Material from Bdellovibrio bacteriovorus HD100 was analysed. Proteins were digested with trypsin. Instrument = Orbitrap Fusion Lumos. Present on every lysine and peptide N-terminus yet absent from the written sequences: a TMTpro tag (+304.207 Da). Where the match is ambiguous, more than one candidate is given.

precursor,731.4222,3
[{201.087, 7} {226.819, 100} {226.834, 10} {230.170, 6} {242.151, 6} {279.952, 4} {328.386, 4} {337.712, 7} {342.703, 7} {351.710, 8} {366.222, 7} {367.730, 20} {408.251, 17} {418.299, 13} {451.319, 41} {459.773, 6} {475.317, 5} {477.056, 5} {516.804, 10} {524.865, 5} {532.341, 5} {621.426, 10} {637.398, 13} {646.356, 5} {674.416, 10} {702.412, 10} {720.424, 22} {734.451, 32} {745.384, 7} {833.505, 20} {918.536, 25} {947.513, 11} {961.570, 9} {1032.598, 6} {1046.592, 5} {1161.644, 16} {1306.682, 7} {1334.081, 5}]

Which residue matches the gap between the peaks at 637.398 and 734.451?
The residue matching the gap of 97.053 is proline (P), residue mass 97.053.

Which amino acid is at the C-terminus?
Lysine, symbol K.

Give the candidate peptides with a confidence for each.
INSTLQAELPSPWK (firm, 99%)

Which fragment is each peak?
m/z 201.087: AE internal
m/z 242.151: LQ internal
m/z 367.730: y3^2
m/z 418.299: b1
m/z 451.319: y1
m/z 459.773: y5^2
m/z 532.341: b2
m/z 637.398: y2
m/z 702.412: b4-H2O
m/z 720.424: b4
m/z 734.451: y3
m/z 833.505: b5
m/z 918.536: y5
m/z 961.570: b6
m/z 1032.598: b7
m/z 1161.644: b8

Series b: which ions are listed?
b1, b2, b4, b5, b6, b7 and b8.

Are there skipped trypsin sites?
No site was missed.

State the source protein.
Uncharacterized protein (Bd1713, Q6MMC3), residues 27 to 40.

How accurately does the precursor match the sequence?
With a calculated m/z of 731.4239, the error comes to -2.3 ppm.